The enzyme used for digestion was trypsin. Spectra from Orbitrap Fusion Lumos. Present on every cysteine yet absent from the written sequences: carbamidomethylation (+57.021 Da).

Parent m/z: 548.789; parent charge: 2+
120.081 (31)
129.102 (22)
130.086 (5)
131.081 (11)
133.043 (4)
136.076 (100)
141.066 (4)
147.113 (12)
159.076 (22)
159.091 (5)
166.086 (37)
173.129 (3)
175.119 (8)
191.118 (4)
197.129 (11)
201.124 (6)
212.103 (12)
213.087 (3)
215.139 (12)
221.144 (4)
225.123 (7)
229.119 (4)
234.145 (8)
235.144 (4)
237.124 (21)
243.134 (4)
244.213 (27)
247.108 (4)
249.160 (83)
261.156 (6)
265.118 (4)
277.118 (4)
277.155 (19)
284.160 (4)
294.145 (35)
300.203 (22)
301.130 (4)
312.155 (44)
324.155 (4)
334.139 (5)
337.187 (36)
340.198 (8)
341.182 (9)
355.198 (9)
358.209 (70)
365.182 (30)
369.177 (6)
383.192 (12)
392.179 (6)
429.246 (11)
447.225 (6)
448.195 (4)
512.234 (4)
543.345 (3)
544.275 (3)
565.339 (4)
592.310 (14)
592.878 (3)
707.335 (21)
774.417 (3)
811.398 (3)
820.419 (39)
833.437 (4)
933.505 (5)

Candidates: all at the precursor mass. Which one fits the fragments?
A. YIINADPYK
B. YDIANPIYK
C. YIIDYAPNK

C, that is, YIIDYAPNK. b and y ions with a match: 5 for A, 3 for B and 9 for C.

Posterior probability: 99%
Fragment assignments:
y1+ 147.113
y2+ 261.156
y3+ 358.209
y4+ 429.246
y5+ 592.310
y6+ 707.335
y7+ 820.419
y8+ 933.505
b2+ 277.155
y1-H2O+ 129.102
y1-NH3+ 130.086
y3-H2O+ 340.198
y3-NH3+ 341.182
a2+ 249.160
int. ID-CO 201.124
int. PN 212.103
int. ID 229.119
int. IDY 392.179
imm(Y) 136.076